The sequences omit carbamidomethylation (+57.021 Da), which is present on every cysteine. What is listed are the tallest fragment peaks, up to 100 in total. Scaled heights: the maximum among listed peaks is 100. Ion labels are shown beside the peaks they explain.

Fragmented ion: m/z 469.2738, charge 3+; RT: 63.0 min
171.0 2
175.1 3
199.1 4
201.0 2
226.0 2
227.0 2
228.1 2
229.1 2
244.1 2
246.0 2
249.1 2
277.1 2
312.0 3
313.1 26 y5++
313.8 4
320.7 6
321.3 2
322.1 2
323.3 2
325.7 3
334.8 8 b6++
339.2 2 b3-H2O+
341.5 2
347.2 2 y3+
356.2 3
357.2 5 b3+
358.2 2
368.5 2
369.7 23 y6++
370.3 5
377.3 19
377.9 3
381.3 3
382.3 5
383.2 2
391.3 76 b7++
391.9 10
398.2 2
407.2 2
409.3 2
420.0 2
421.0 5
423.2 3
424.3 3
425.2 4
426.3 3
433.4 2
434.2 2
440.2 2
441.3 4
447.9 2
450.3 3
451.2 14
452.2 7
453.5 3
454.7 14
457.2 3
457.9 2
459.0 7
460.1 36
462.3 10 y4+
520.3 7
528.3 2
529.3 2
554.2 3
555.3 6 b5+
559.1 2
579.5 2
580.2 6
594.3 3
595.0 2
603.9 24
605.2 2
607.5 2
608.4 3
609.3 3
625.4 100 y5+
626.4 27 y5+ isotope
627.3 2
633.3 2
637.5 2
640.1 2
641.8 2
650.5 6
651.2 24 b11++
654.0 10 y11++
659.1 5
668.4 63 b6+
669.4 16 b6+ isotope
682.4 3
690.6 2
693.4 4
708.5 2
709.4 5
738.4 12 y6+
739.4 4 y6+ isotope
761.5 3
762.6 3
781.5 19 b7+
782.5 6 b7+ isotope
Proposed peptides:
1. VTRPTLIYDKIS | 99%
PTMs: none | Molecular formula: C64H108N16O19 | Error: +1.4 ppm | Share of listed intensity explained: 57% | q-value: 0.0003 | From protein: Pyrimidine-nucleoside phosphorylase (HNR31_000076, A0A7W0BYR0) | Residues: 422-433 | Organism: Thermaerobacillus caldiproteolyticus | Observed mass: 1404.800 Da | Stretches of unproven order: T2-R3, P4-T5, K10-I11

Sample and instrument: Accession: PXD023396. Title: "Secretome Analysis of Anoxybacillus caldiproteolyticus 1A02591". Sample origin: Thermaerobacillus caldiproteolyticus. Sample conditions: strain: 1A02591; material: culture supernatant (secretome); medium: casein medium (0.3% casein, 0.2% yeast extract, artificial seawater, pH 7.5); time: 12 h growth at 55°C; extract: TCA/acetone precipitated proteins, trypsin digest; genome: JAEILW000000000. Proteins were cut into peptides with trypsin. The measurements used LTQ Orbitrap Elite as the mass spectrometer and CID for fragmentation. The fragment scans are low resolution (about ±0.5 m/z).